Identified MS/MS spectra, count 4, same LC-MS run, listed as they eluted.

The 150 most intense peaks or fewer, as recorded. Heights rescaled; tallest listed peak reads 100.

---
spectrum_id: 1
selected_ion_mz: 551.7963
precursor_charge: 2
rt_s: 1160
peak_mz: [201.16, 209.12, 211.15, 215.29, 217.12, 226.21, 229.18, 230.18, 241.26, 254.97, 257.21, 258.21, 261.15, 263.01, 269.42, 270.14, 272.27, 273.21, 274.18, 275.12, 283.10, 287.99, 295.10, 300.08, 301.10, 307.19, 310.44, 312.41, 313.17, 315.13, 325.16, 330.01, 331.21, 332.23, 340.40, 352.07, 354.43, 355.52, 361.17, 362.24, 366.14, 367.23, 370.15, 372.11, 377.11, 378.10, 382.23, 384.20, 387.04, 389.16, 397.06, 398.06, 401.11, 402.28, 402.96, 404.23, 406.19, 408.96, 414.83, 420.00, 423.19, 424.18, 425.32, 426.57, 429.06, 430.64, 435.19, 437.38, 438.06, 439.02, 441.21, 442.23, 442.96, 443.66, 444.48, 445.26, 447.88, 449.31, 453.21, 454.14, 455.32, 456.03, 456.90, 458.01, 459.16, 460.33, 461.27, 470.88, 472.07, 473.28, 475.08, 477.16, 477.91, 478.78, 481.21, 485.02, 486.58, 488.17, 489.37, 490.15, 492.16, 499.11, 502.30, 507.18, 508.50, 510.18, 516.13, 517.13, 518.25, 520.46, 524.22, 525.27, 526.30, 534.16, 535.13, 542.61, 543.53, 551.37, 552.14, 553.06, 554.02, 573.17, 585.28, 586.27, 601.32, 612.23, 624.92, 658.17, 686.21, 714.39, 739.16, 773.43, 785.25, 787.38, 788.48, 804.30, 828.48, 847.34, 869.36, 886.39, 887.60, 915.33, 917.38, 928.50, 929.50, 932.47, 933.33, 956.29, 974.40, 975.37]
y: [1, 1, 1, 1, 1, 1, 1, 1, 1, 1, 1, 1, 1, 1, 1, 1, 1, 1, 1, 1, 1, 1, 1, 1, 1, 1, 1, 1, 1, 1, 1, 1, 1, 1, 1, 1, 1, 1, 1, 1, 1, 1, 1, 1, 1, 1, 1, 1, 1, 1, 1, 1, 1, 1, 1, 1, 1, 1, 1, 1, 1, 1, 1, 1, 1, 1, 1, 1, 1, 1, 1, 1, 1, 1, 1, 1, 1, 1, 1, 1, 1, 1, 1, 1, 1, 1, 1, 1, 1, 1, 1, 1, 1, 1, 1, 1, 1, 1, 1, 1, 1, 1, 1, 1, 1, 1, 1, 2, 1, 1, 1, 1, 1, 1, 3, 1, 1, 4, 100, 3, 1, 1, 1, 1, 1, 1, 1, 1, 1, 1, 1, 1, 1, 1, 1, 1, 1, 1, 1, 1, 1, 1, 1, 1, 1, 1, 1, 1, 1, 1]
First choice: SEIDRLNQK
Match probability: 0.99
Next best: none found
Calculated mass: 1101.5778 Da
Precursor mass error: +0.2 ppm
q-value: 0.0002
Source protein: FlaA locus 22.9 kDa protein (ylxF, P23454)
Organism: Bacillus subtilis
Measured neutral mass: 1101.578 Da
Stretches of unproven order: S1-E2, Q8-K9
Ions assigned: b2 = 217.12 | y7++ = 443.66 | y7 = 886.39 | y6 = 773.43 | b7 = 828.48 | y2 = 275.12 | y3 = 389.16 | b5 = 601.32 | b4 = 445.26 | b6 = 714.39 | y4 = 502.30

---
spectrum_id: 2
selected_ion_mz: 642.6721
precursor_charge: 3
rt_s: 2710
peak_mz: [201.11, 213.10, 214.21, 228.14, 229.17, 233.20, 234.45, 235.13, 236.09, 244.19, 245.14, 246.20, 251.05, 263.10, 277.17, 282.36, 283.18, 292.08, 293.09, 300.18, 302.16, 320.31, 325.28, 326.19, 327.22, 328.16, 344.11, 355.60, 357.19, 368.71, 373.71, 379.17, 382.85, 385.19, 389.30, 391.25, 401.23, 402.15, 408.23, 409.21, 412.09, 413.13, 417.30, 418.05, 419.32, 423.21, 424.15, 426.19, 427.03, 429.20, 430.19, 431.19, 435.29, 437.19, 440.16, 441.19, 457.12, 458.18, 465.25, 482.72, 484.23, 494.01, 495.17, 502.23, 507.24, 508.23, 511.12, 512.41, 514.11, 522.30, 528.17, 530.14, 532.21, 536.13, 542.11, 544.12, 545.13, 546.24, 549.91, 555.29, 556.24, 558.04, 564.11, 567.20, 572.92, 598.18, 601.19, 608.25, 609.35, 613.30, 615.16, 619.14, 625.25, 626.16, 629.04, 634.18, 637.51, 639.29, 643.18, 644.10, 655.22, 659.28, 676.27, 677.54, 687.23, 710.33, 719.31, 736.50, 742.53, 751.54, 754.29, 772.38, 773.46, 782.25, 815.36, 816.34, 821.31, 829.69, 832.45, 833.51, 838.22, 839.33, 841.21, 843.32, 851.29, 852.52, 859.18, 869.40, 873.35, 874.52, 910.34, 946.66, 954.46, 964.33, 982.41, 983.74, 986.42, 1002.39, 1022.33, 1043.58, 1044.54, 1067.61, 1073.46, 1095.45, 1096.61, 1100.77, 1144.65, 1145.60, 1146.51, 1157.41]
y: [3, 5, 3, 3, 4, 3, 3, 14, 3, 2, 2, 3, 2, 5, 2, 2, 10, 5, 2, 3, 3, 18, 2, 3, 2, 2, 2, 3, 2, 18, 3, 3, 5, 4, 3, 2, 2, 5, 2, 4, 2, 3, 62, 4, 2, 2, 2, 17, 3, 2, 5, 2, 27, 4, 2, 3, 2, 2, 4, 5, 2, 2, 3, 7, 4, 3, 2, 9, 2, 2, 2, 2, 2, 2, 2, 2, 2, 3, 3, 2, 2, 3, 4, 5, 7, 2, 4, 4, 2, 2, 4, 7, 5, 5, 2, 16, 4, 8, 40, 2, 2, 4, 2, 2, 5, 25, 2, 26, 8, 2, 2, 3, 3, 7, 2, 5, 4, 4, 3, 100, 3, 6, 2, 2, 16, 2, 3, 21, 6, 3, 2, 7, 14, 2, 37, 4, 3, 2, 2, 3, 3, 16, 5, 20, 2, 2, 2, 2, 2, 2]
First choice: DFYQVETGITLNEIKR
Match probability: 0.90
Next best: none found
Calculated mass: 1924.9894 Da
Precursor mass error: +2.6 ppm
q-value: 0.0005
Source protein: 2-isopropylmalate synthase (leuA, P94565)
Organism: Bacillus subtilis
Measured neutral mass: 1924.994 Da
Stretches of unproven order: D1-F2, Q4-E6, G8-T10, N12-R16
Ions assigned: b3 = 426.19 | b11++ = 634.18 | a2 = 235.13 | b6 = 782.25 | b2 = 263.10 | y9 = 1043.58 | b3 isotope = 427.03 | y6 = 772.38

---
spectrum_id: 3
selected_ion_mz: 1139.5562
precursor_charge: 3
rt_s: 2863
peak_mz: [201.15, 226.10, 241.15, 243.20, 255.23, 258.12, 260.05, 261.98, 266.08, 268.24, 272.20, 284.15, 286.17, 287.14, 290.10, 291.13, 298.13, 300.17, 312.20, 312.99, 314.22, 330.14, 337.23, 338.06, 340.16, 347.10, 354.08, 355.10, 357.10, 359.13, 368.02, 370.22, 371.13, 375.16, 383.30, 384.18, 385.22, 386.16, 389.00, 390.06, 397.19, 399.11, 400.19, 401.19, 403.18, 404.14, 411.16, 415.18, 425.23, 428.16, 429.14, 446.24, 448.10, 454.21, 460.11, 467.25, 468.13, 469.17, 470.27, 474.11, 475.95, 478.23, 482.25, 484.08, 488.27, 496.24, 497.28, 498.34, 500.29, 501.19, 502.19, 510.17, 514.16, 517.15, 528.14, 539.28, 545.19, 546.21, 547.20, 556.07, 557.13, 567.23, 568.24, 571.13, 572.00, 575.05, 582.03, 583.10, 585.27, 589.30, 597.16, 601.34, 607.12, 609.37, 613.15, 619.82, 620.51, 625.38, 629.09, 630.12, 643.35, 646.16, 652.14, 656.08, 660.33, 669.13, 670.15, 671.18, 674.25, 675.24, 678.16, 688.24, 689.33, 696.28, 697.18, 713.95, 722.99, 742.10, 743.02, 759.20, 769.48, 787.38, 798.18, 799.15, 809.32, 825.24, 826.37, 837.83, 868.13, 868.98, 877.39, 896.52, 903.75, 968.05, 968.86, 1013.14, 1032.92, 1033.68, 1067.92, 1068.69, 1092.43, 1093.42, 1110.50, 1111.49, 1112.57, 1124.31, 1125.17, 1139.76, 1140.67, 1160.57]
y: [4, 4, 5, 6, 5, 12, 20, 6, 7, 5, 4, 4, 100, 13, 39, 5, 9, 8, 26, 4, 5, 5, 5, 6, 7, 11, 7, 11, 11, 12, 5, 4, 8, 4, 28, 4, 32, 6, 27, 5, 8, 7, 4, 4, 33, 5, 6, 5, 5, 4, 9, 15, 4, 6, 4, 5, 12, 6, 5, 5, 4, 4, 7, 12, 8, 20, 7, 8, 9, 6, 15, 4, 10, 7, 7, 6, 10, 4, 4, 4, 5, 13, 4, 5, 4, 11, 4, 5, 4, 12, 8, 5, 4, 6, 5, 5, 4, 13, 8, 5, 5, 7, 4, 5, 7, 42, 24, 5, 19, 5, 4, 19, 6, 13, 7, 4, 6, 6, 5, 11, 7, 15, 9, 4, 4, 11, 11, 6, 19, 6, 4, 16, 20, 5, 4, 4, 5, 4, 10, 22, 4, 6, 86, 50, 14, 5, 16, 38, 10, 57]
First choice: GEVVC[Carbamidomethyl]ELPVDALAEEAPVYHKPSQEPAYYR
Match probability: 0.99
Next best: none found
Calculated mass: 3415.6395 Da
Precursor mass error: +2.1 ppm
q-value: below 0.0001
Source protein: Phosphoribosylformylglycinamidine synthase subunit PurL (purL, P12042)
Organism: Bacillus subtilis
Measured neutral mass: 3415.647 Da
Stretches of unproven order: G1-V3, P8-D10, A11-L12, A13-E15, A16-K21, P22-E25, P26-R30
Ions assigned: b3 = 286.17 | y9 = 1110.50 | y20++ = 1160.57 | y9 isotope = 1111.49 | y5 = 669.13 | b4 = 385.22 | y5 isotope = 670.15 | y15++ = 903.75 | b6 = 674.25 | b7 = 787.38 | a3 = 258.12 | b5 = 545.19 | y18++ = 1067.92 | b4 isotope = 386.16 | b6 isotope = 675.24 | b5 isotope = 546.21

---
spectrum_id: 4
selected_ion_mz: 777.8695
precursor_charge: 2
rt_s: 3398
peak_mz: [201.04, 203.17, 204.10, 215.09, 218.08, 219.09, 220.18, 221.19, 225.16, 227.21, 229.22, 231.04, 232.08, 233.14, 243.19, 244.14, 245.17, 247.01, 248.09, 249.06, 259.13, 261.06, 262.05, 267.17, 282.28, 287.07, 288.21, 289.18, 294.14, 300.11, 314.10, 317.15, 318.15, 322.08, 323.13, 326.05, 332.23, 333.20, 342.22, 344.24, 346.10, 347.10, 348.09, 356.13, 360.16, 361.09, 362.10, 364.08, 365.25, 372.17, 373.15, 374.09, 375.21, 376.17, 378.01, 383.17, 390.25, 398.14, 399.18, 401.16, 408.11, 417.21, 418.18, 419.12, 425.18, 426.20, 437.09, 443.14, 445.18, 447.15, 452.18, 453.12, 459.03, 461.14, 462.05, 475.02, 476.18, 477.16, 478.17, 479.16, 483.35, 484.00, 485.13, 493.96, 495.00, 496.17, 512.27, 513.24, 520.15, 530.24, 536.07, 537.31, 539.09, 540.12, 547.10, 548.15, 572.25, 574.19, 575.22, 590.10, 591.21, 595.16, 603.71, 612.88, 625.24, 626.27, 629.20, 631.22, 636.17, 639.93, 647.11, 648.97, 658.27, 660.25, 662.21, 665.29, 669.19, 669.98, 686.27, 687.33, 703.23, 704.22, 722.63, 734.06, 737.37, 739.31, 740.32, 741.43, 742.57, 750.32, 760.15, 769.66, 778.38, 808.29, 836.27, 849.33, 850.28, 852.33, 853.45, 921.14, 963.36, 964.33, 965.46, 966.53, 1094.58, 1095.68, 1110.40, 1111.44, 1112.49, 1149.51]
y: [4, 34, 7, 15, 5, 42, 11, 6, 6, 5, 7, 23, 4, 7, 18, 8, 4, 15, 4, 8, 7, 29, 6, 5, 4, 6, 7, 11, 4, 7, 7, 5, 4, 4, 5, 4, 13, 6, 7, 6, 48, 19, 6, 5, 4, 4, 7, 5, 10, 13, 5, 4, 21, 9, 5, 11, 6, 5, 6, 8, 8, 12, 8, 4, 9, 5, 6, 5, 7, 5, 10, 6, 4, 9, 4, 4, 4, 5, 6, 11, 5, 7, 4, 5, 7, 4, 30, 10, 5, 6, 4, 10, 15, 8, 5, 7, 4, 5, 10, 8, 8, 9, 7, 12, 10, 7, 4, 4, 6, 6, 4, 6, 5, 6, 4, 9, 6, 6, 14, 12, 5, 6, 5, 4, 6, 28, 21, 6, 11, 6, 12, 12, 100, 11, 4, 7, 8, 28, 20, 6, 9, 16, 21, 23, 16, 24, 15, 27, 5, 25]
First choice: VMDVFNYFSYAAK
Match probability: 0.99
Next best: none found
Calculated mass: 1553.7225 Da
Precursor mass error: +1.3 ppm
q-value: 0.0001
Source protein: Putative ribosomal RNA large subunit methyltransferase YwbD (ywbD, P39587)
Organism: Bacillus subtilis
Measured neutral mass: 1553.724 Da
Stretches of unproven order: V1-M2, A12-K13
Ions assigned: b3 = 346.10 | a2 = 203.17 | b2 = 231.04 | y9 = 1110.40 | y5 = 539.09 | y6 = 686.27 | y3 = 289.18 | y4 = 452.18 | y8 = 963.36 | y7 = 849.33 | b4 = 445.18 | b5-H2O = 574.19 | y2 = 218.08

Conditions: The sample under study is from Bacillus subtilis subsp. subtilis NCIB 3610 = ATCC 6051 = DSM 10. Sample details: strain: NCIB 3610; material: pellicle biofilm cells; time: 32 h. The sample was digested using trypsin. Fragmentation technique: HCD. Fragment m/z values are accurate only to about 0.5.